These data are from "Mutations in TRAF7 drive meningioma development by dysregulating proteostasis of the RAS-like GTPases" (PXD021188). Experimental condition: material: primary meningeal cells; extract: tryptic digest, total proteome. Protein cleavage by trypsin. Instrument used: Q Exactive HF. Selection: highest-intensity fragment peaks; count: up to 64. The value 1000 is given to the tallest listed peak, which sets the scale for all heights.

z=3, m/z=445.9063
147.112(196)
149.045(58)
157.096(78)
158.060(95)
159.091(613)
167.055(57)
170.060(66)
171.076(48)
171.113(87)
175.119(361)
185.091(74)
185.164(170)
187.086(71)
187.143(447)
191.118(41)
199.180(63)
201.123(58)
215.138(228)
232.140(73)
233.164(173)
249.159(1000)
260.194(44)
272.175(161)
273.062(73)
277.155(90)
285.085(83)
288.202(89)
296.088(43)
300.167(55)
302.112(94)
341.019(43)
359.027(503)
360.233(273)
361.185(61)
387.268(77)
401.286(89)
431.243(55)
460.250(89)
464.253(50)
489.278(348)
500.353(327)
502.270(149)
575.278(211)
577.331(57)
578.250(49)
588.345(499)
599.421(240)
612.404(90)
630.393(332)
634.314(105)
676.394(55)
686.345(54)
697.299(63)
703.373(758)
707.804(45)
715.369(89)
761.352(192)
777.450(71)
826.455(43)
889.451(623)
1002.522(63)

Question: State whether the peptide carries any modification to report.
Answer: No, there is none to report.

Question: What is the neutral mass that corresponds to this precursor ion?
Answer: Applying (m/z − 1.00728) × 3 yields 1334.697 Da.

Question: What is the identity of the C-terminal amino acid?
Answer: Lysine, written K.

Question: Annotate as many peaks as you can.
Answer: 147.112 -> y1 +K, 360.233 -> y3 +GR, 489.278 -> y4 +E, 588.345 -> y5 +V, 703.373 -> y6 +D, 889.451 -> y7 +W, 1002.522 -> y8 +L, 171.113 -> b2 +GI, 686.345 -> y6-NH3, 159.091 -> immonium W

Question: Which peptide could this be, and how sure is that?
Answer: GIYLWDVEGRK
Conf.: near certain, 99%

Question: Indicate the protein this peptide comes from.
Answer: Ornithine aminotransferase, mitochondrial (OAT, P04181), residues 67 to 77.

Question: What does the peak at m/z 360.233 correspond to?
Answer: You are looking at y3 at m/z 360.233, which corresponds to the last 3 residues (GRK), charge 1+.